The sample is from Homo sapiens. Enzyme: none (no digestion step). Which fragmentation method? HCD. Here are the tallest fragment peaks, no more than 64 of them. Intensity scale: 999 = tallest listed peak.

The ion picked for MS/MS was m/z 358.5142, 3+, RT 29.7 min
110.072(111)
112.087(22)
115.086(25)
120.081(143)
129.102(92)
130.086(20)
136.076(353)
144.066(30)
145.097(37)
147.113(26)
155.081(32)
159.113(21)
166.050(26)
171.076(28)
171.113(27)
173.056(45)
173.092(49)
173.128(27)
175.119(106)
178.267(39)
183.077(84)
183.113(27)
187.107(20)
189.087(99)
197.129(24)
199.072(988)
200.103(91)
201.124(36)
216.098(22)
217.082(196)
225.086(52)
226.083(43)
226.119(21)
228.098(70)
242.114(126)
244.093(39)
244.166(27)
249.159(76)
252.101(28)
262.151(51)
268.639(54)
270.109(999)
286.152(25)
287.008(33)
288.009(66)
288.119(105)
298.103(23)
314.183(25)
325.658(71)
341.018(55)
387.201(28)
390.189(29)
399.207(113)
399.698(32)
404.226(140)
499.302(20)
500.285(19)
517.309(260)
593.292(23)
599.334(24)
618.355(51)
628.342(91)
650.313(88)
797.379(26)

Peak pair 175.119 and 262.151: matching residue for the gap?
They sit 87.032 apart, and that matches serine (S) (residue mass 87.032).

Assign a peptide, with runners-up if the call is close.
{"YLFGGHHSR": 0.99}

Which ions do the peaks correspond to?
175.119 y1+; 262.151 y2+; 399.207 y3+; 268.639 y4++; 593.292 y5+; 650.313 y6+; 325.658 y6++; 797.379 y7+; 390.189 y7-H2O++; 249.159 a2+; 110.072 imm. H; 112.087 imm. R-NH3; 120.081 imm. F; 136.076 imm. Y

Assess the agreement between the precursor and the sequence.
The calculated value is m/z 358.5140, and the resulting error is +0.5 ppm.

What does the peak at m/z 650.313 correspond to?
The peak at m/z 650.313 is assigned to y6+, which represents the last 6 residues (GGHHSR), charge 1+.

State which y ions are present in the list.
y1, y2, y3, y4, y5, y6 and y7.

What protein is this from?
Kelch domain-containing protein 2 (KLHDC2, Q9Y2U9), residues 104 to 112.